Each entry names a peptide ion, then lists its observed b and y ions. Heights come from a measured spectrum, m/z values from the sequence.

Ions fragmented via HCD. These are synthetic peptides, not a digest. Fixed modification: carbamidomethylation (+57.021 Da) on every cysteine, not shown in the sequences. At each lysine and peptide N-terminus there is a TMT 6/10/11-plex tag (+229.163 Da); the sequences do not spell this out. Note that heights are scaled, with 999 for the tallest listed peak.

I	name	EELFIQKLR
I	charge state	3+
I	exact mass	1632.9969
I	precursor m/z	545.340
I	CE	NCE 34
moz 175.1190 | rel_int 999 | assignment y(1)
moz 288.2030 | rel_int 60 | assignment y(2)
moz 323.2341 | rel_int 50 | assignment y(3) 2+
moz 359.2128 | rel_int 180 | assignment b(1)
moz 387.2634 | rel_int 90 | assignment y(4) 2+
moz 443.8054 | rel_int 90 | assignment y(5) 2+
moz 488.2554 | rel_int 360 | assignment b(2)
moz 573.8817 | rel_int 400 | assignment y(7) 2+
moz 601.3395 | rel_int 470 | assignment b(3)
moz 638.4030 | rel_int 220 | assignment y(8) 2+
moz 645.4609 | rel_int 30 | assignment y(3)
moz 673.9078 | rel_int 539 | assignment b(7) 2+
moz 730.4499 | rel_int 609 | assignment b(8) 2+
moz 748.4079 | rel_int 480 | assignment b(4)
moz 773.5195 | rel_int 60 | assignment y(4)
moz 861.4919 | rel_int 90 | assignment b(5)
moz 886.6036 | rel_int 40 | assignment y(5)
moz 989.5505 | rel_int 20 | assignment b(6)
$$$$

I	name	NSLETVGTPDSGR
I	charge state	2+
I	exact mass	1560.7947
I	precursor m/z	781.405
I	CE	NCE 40
moz 175.1190 | rel_int 250 | assignment y(1)
moz 232.1404 | rel_int 60 | assignment y(2)
moz 319.1725 | rel_int 999 | assignment y(3)
moz 344.2131 | rel_int 240 | assignment b(1)
moz 431.2452 | rel_int 280 | assignment b(2)
moz 434.1994 | rel_int 20 | assignment y(4)
moz 531.2521 | rel_int 130 | assignment y(5)
moz 544.3292 | rel_int 160 | assignment b(3)
moz 632.2998 | rel_int 30 | assignment y(6)
moz 673.3718 | rel_int 320 | assignment b(4)
moz 689.3213 | rel_int 90 | assignment y(7)
moz 774.4195 | rel_int 250 | assignment b(5)
moz 788.3897 | rel_int 50 | assignment y(8)
moz 873.4879 | rel_int 80 | assignment b(6)
moz 889.4374 | rel_int 100 | assignment y(9)
moz 930.5094 | rel_int 120 | assignment b(7)
moz 1018.4800 | rel_int 60 | assignment y(10)
moz 1031.5570 | rel_int 40 | assignment b(8)
moz 1131.5641 | rel_int 30 | assignment y(11)
moz 1218.5961 | rel_int 50 | assignment y(12)
moz 1243.6367 | rel_int 20 | assignment b(10)
$$$$

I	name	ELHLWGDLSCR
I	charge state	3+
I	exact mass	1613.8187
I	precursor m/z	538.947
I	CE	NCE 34
moz 175.1190 | rel_int 80 | assignment y(1)
moz 305.1815 | rel_int 999 | assignment b(3) 2+
moz 335.1496 | rel_int 20 | assignment y(2)
moz 359.2128 | rel_int 120 | assignment b(1)
moz 361.7236 | rel_int 230 | assignment b(4) 2+
moz 422.1816 | rel_int 90 | assignment y(3)
moz 447.2003 | rel_int 30 | assignment y(7) 2+
moz 454.7632 | rel_int 80 | assignment b(5) 2+
moz 472.2969 | rel_int 430 | assignment b(2)
moz 483.2740 | rel_int 140 | assignment b(6) 2+
moz 503.7424 | rel_int 20 | assignment y(8) 2+
moz 535.2657 | rel_int 300 | assignment y(4)
moz 540.7874 | rel_int 150 | assignment b(7) 2+
moz 572.2719 | rel_int 10 | assignment y(9) 2+
moz 597.3295 | rel_int 20 | assignment b(8) 2+
moz 609.3558 | rel_int 689 | assignment b(3)
moz 628.8138 | rel_int 10 | assignment y(10) 2+
moz 650.2927 | rel_int 100 | assignment y(5)
moz 707.3141 | rel_int 639 | assignment y(6)
moz 722.4398 | rel_int 160 | assignment b(4)
moz 893.3934 | rel_int 500 | assignment y(7)
moz 1006.4775 | rel_int 70 | assignment y(8)
$$$$

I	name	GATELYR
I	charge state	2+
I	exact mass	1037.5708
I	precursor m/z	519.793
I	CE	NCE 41
moz 175.1190 | rel_int 959 | assignment y(1)
moz 287.1917 | rel_int 30 | assignment b(1)
moz 338.1823 | rel_int 60 | assignment y(2)
moz 358.2288 | rel_int 120 | assignment b(2)
moz 451.2664 | rel_int 250 | assignment y(3)
moz 459.2765 | rel_int 200 | assignment b(3)
moz 580.3090 | rel_int 30 | assignment y(4)
moz 588.3190 | rel_int 999 | assignment b(4)
moz 701.4031 | rel_int 310 | assignment b(5)
moz 752.3937 | rel_int 30 | assignment y(6)
$$$$

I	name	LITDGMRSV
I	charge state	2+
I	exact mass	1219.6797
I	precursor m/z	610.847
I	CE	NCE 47
moz 118.0863 | rel_int 90 | assignment y(1)
moz 205.1183 | rel_int 170 | assignment y(2)
moz 343.2543 | rel_int 999 | assignment b(1)
moz 361.2194 | rel_int 70 | assignment y(3)
moz 456.3383 | rel_int 430 | assignment b(2)
moz 492.2599 | rel_int 30 | assignment y(4)
moz 508.7917 | rel_int 20 | assignment b(7) 2+
moz 549.2814 | rel_int 939 | assignment y(5)
moz 557.3860 | rel_int 130 | assignment b(3)
moz 664.3083 | rel_int 30 | assignment y(6)
moz 672.4130 | rel_int 440 | assignment b(4)
moz 729.4344 | rel_int 370 | assignment b(5)
moz 765.3560 | rel_int 50 | assignment y(7)
moz 860.4749 | rel_int 50 | assignment b(6)
moz 878.4400 | rel_int 90 | assignment y(8)
$$$$

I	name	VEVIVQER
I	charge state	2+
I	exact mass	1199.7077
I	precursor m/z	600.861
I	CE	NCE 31
moz 175.1190 | rel_int 999 | assignment y(1)
moz 304.1616 | rel_int 60 | assignment y(2)
moz 329.2386 | rel_int 480 | assignment b(1)
moz 432.2201 | rel_int 60 | assignment y(3)
moz 458.2812 | rel_int 450 | assignment b(2)
moz 531.2885 | rel_int 120 | assignment y(4)
moz 557.3496 | rel_int 579 | assignment b(3)
moz 644.3726 | rel_int 180 | assignment y(5)
moz 670.4337 | rel_int 929 | assignment b(4)
moz 743.4410 | rel_int 330 | assignment y(6)
moz 769.5021 | rel_int 659 | assignment b(5)
moz 872.4836 | rel_int 689 | assignment y(7)
moz 897.5607 | rel_int 320 | assignment b(6)
moz 1026.6033 | rel_int 360 | assignment b(7)
$$$$

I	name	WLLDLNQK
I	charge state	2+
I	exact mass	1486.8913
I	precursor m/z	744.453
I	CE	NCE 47
moz 376.2757 | rel_int 330 | assignment y(1)
moz 416.2495 | rel_int 999 | assignment b(1)
moz 504.3343 | rel_int 160 | assignment y(2)
moz 529.3336 | rel_int 400 | assignment b(2)
moz 618.3773 | rel_int 120 | assignment y(3)
moz 642.4177 | rel_int 110 | assignment b(3)
moz 731.4613 | rel_int 100 | assignment y(4)
moz 757.4446 | rel_int 420 | assignment b(4)
moz 846.4882 | rel_int 40 | assignment y(5)
moz 870.5287 | rel_int 30 | assignment b(5)
moz 959.5723 | rel_int 30 | assignment y(6)
moz 984.5716 | rel_int 20 | assignment b(6)
moz 1072.6564 | rel_int 10 | assignment y(7)
$$$$

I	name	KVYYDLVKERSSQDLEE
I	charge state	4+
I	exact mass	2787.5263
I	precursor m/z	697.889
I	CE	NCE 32
moz 148.0604 | rel_int 606 | assignment y(1)
moz 277.1030 | rel_int 143 | assignment y(2)
moz 294.2177 | rel_int 285 | assignment b(1) 2+
moz 343.7519 | rel_int 285 | assignment b(2) 2+
moz 425.2836 | rel_int 321 | assignment b(3) 2+
moz 506.8152 | rel_int 107 | assignment b(4) 2+
moz 564.3287 | rel_int 999 | assignment b(5) 2+
moz 566.3583 | rel_int 214 | assignment b(8) 3+
moz 587.4281 | rel_int 71 | assignment b(1)
moz 609.3726 | rel_int 250 | assignment b(9) 3+
moz 620.8707 | rel_int 178 | assignment b(6) 2+
moz 670.4049 | rel_int 107 | assignment b(7) 2+
moz 719.4276 | rel_int 71 | assignment b(12) 3+
moz 762.1138 | rel_int 71 | assignment b(13) 3+
moz 800.4561 | rel_int 928 | assignment b(14) 3+
moz 831.4490 | rel_int 392 | assignment y(12) 2+
moz 838.1508 | rel_int 321 | assignment b(15) 3+
moz 881.1650 | rel_int 357 | assignment b(16) 3+
moz 963.4378 | rel_int 36 | assignment y(8)
moz 970.4941 | rel_int 107 | assignment y(14) 2+
moz 1052.0258 | rel_int 71 | assignment y(15) 2+
$$$$

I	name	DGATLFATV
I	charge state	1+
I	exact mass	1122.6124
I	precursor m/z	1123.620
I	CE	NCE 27
moz 345.1971 | rel_int 220 | assignment b(1)
moz 402.2186 | rel_int 50 | assignment b(2)
moz 473.2557 | rel_int 210 | assignment b(3)
moz 574.3034 | rel_int 390 | assignment b(4)
moz 687.3875 | rel_int 799 | assignment b(5)
moz 834.4559 | rel_int 999 | assignment b(6)
moz 905.4930 | rel_int 909 | assignment b(7)
moz 1006.5406 | rel_int 639 | assignment b(8)
$$$$

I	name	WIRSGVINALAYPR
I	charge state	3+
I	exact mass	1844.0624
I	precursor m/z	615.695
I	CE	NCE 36
moz 175.1190 | rel_int 480 | assignment y(1)
moz 272.1717 | rel_int 269 | assignment y(2)
moz 343.2210 | rel_int 211 | assignment b(3) 2+
moz 386.7370 | rel_int 38 | assignment b(4) 2+
moz 415.2477 | rel_int 96 | assignment b(5) 2+
moz 416.2495 | rel_int 154 | assignment b(1)
moz 435.2350 | rel_int 154 | assignment y(3)
moz 464.7820 | rel_int 135 | assignment b(6) 2+
moz 506.2722 | rel_int 480 | assignment y(4)
moz 521.3240 | rel_int 115 | assignment b(7) 2+
moz 529.3336 | rel_int 115 | assignment b(2)
moz 578.3455 | rel_int 577 | assignment b(8) 2+
moz 613.8640 | rel_int 999 | assignment b(9) 2+
moz 619.3562 | rel_int 365 | assignment y(5)
moz 658.8753 | rel_int 38 | assignment y(12) 2+
moz 670.4060 | rel_int 749 | assignment b(10) 2+
moz 690.3933 | rel_int 327 | assignment y(6)
moz 705.9246 | rel_int 960 | assignment b(11) 2+
moz 715.4174 | rel_int 96 | assignment y(13) 2+
moz 772.4667 | rel_int 38 | assignment b(4)
moz 787.4562 | rel_int 230 | assignment b(12) 2+
moz 804.4363 | rel_int 557 | assignment y(7)
moz 835.9826 | rel_int 115 | assignment b(13) 2+
moz 917.5203 | rel_int 211 | assignment y(8)
moz 928.5566 | rel_int 77 | assignment b(6)
moz 1016.5887 | rel_int 38 | assignment y(9)
moz 1073.6102 | rel_int 96 | assignment y(10)
moz 1155.6836 | rel_int 19 | assignment b(8)
moz 1160.6422 | rel_int 115 | assignment y(11)
moz 1410.8419 | rel_int 19 | assignment b(11)
$$$$

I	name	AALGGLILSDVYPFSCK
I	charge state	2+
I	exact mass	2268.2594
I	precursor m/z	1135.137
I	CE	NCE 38
moz 301.2073 | rel_int 539 | assignment b(1)
moz 372.2444 | rel_int 899 | assignment b(2)
moz 376.2757 | rel_int 340 | assignment y(1)
moz 485.3285 | rel_int 480 | assignment b(3)
moz 536.3064 | rel_int 290 | assignment y(2)
moz 542.3500 | rel_int 270 | assignment b(4)
moz 599.3714 | rel_int 549 | assignment b(5)
moz 623.3384 | rel_int 380 | assignment y(3)
moz 712.4555 | rel_int 689 | assignment b(6)
moz 770.4068 | rel_int 50 | assignment y(4)
moz 825.5396 | rel_int 460 | assignment b(7)
moz 867.4596 | rel_int 999 | assignment y(5)
moz 938.6236 | rel_int 190 | assignment b(8)
moz 1025.6556 | rel_int 50 | assignment b(9)
moz 1030.5229 | rel_int 230 | assignment y(6)
moz 1129.5913 | rel_int 130 | assignment y(7)
moz 1140.6826 | rel_int 310 | assignment b(10)
moz 1239.7510 | rel_int 110 | assignment b(11)
moz 1244.6183 | rel_int 60 | assignment y(8)
moz 1331.6503 | rel_int 90 | assignment y(9)
moz 1402.8143 | rel_int 70 | assignment b(12)
moz 1444.7344 | rel_int 60 | assignment y(10)
moz 1557.8185 | rel_int 30 | assignment y(11)
moz 1784.9454 | rel_int 10 | assignment y(14)
$$$$

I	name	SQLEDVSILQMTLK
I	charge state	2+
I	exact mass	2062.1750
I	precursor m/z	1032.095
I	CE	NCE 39
moz 317.2022 | rel_int 290 | assignment b(1)
moz 376.2757 | rel_int 899 | assignment y(1)
moz 445.2608 | rel_int 470 | assignment b(2)
moz 489.3598 | rel_int 330 | assignment y(2)
moz 558.3448 | rel_int 240 | assignment b(3)
moz 590.4075 | rel_int 350 | assignment y(3)
moz 687.3875 | rel_int 280 | assignment b(4)
moz 721.4479 | rel_int 270 | assignment y(4)
moz 802.4144 | rel_int 999 | assignment b(5)
moz 849.5065 | rel_int 230 | assignment y(5)
moz 901.4828 | rel_int 290 | assignment b(6)
moz 962.5906 | rel_int 250 | assignment y(6)
moz 988.5148 | rel_int 400 | assignment b(7)
moz 1075.6747 | rel_int 60 | assignment y(7)
moz 1101.5989 | rel_int 170 | assignment b(8)
moz 1162.7067 | rel_int 140 | assignment y(8)
moz 1214.6830 | rel_int 140 | assignment b(9)
moz 1261.7751 | rel_int 90 | assignment y(9)
moz 1342.7416 | rel_int 70 | assignment b(10)
moz 1376.8020 | rel_int 50 | assignment y(10)
moz 1473.7821 | rel_int 20 | assignment b(11)
moz 1505.8446 | rel_int 30 | assignment y(11)
moz 1574.8297 | rel_int 10 | assignment b(12)
moz 1618.9287 | rel_int 10 | assignment y(12)
$$$$